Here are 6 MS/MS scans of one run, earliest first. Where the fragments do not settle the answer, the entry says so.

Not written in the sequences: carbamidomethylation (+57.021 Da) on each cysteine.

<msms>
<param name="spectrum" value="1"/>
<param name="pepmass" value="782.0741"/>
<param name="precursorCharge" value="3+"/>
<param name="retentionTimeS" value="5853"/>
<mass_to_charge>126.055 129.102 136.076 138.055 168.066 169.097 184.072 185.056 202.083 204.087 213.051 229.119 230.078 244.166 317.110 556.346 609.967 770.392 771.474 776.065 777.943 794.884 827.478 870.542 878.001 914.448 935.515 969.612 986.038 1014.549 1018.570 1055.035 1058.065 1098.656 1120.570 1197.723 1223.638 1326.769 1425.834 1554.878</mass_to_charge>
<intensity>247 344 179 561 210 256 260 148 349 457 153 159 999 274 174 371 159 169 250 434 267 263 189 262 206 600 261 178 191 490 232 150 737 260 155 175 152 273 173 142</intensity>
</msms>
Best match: NDSGTDTVEVEVEVVSKPSKPK [near certain, 99%]
Fragment assignments: [(129.102, "y1-H2O"), (202.083, "a2"), (213.051, "b2-NH3"), (229.119, "int(VE)"), (230.078, "b2"), (244.166, "y2"), (317.110, "b3"), (556.346, "y5"), (771.474, "y7"), (776.065, "precursor-H2O+++"), (777.943, "y14++"), (827.478, "y15++"), (870.542, "y8"), (878.001, "y16++"), (935.515, "y17++"), (969.612, "y9"), (986.038, "y18++"), (1014.549, "y19++"), (1058.065, "y20++"), (1098.656, "y10"), (1197.723, "y11"), (1326.769, "y12"), (1425.834, "y13"), (1554.878, "y14")]

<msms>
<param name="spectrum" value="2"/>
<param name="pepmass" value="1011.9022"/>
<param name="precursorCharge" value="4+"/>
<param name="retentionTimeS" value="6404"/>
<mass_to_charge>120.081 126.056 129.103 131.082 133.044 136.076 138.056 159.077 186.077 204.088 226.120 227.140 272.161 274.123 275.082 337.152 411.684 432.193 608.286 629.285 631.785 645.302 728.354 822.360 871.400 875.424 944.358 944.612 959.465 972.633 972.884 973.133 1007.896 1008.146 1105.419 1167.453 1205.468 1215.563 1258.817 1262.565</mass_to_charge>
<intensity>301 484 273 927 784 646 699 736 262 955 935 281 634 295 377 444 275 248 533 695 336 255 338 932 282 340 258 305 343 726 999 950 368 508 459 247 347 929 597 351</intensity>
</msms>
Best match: SAICNSVFDCADHSDEDGCGASGQCEPNEFVCANHK [toss-up, 60%] / something else [toss-up, 40%]
Fragment assignments: [(120.081, "F immonium"), (129.103, "y1-H2O"), (131.082, "a2"), (133.044, "C(cam) immonium"), (159.077, "b2"), (272.161, "b3"), (275.082, "int(GCG)"), (432.193, "b4"), (608.286, "y10++"), (629.285, "y5"), (728.354, "y6"), (875.424, "y7"), (1215.563, "y10")]

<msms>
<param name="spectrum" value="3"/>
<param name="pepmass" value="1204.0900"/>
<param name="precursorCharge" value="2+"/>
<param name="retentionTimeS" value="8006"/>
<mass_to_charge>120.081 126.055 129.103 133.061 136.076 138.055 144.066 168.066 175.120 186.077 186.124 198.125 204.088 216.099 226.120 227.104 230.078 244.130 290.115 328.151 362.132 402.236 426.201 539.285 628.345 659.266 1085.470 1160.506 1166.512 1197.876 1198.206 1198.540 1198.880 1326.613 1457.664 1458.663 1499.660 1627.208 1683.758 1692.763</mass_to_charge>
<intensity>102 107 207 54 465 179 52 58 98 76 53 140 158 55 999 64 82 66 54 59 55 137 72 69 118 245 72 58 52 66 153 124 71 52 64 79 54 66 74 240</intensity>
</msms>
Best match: VEYSGICGTDLHIVQGEFPASK [toss-up, 60%] / FMIFQKMQNM[Oxidation]EKAVTWCAK [long shot, 5%] / something else [long shot, 35%]
Fragment assignments, taking the likeliest candidate: [(120.081, "F immonium"), (129.103, "y1-H2O"), (136.076, "Y immonium"), (402.236, "y4")]

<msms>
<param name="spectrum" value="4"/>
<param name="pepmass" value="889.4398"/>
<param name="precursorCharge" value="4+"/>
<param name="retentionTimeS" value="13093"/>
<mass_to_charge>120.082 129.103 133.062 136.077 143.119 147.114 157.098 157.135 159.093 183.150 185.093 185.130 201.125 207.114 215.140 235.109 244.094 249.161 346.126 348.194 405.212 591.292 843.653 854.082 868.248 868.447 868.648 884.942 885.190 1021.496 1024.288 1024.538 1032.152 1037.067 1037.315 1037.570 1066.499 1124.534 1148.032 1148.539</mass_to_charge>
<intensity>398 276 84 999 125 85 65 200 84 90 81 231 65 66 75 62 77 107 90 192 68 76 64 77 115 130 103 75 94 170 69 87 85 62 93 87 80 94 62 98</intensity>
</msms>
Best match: IAYLTEDVGLNAYYYYFHSHLPFWWNSGK [very likely, 90%]
Fragment assignments: [(120.082, "F immonium"), (129.103, "y1-H2O"), (136.077, "Y immonium"), (147.114, "y1"), (157.098, "int(VG)"), (157.135, "a2"), (159.093, "W immonium"), (185.130, "b2"), (207.114, "int(AY-CO)"), (215.140, "int(LT)"), (235.109, "int(AY)"), (346.126, "int(TED)"), (348.194, "b3"), (405.212, "y4"), (591.292, "y5"), (1021.496, "y8"), (1032.152, "y25+++"), (1066.499, "y16++"), (1148.032, "y17++"), (1148.539, "y17++ iso1")]

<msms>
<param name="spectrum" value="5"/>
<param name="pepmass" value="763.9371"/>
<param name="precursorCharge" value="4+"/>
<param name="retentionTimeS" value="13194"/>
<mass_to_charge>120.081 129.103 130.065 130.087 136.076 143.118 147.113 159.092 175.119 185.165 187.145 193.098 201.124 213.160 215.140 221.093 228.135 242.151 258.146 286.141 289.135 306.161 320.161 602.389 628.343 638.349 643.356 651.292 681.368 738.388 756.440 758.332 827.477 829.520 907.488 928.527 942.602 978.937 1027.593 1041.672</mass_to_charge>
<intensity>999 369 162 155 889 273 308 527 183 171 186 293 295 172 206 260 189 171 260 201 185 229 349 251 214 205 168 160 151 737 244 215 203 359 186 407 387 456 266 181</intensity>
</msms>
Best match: HAFEIIHLLTGENPLQVLVTAIINSGPR [very likely, 90%]
Fragment assignments: [(120.081, "F immonium"), (175.119, "y1"), (638.349, "b17+++"), (643.356, "y6"), (681.368, "b12++"), (738.388, "b13++"), (756.440, "y7"), (827.477, "y8"), (907.488, "b16++"), (928.527, "y9"), (1027.593, "y10")]

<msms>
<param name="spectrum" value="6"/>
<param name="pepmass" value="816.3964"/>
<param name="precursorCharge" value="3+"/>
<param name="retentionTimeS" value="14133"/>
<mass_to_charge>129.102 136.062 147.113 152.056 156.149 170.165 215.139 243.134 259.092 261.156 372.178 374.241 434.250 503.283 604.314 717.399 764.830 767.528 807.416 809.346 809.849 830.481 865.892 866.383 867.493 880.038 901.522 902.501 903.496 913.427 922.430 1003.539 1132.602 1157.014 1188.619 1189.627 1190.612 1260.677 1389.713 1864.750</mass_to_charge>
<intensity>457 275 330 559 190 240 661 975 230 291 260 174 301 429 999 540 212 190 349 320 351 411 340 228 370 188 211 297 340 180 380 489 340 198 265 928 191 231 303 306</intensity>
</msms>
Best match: EEKPSATDAEGSADSAAIIPNM[Oxidation]VK [very likely, 90%]
Fragment assignments: [(129.102, "y1-H2O"), (147.113, "y1"), (259.092, "b2"), (372.178, "b7++"), (604.314, "y5"), (717.399, "y6"), (764.830, "b16-H2O++"), (809.346, "b17++"), (809.849, "b17++ iso1"), (830.481, "y7"), (865.892, "b18++"), (901.522, "y8"), (913.427, "b19-H2O++"), (922.430, "b19++"), (1389.713, "y14")]
Probably mixed in: LEEAGGATSAQIELNK (2+, m/z 815.92): b2 243.134, y2 261.156, y3 374.241, y4 503.283, y8 902.501, y9 1003.539, y12 1188.619

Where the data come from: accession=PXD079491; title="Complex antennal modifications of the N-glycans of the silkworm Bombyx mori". The material is from Bombyx mori. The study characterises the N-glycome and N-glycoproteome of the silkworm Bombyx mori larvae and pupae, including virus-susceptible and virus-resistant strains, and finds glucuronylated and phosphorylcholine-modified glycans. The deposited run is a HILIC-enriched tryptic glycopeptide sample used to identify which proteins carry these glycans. Conditions of this sample: extract: HILIC glycopeptide enrichment, trypsin in-solution digest. The proteins were cleaved with trypsin. MS/MS on Q Exactive HF, fragmentation by HCD.